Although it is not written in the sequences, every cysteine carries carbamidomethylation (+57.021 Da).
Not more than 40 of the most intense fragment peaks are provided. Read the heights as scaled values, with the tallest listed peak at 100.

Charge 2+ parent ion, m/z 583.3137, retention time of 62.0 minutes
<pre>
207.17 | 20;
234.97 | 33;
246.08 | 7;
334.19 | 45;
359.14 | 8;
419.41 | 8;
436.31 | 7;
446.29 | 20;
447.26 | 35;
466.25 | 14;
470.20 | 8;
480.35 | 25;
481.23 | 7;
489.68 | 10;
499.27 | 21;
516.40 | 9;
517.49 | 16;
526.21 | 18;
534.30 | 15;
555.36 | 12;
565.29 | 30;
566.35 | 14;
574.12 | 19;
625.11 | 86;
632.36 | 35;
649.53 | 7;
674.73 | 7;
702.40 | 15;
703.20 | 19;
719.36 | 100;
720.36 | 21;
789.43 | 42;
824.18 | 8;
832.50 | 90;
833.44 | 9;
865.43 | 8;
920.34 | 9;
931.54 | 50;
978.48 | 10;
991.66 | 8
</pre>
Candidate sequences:
1. AYVLSDASLAR: 0.99
Molecular formula: C51H84N14O17 | Theoretical neutral mass: 1164.6139 Da | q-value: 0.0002 | Organism: Myxococcus xanthus | Stretches of unproven order: A1-Y2
Annotated peaks: 207.17: a2 | 234.97: b2 | 246.08: y2 | 334.19: b3 | 359.14: y3 | 419.41: a4 | 446.29: y4 | 447.26: b4 | 466.25: y9 2+ | 499.27: y5-H2O | 517.49: y5 | 534.30: b5 | 574.12: parent-H2O 2+ | 632.36: y6 | 649.53: b6 | 702.40: b7-H2O or y7-NH3 | 719.36: y7 | 789.43: b8-H2O | 832.50: y8 | 833.44: y8 isotope | 920.34: b9 | 931.54: y9 | 991.66: b10

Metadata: The biological source of the sample is Myxococcus xanthus DK 1622. Conditions of this sample: strain: DK1622; material: colony cells from interaction zone; medium: CTT agar (1.5%); pairing: wild type with wild type (non-boundary); genotype: wild type. Peptides were generated by digestion with trypsin. Recorded with CID fragmentation (instrument: LTQ Orbitrap Velos). Expect fragment mass errors of up to 0.5 m/z.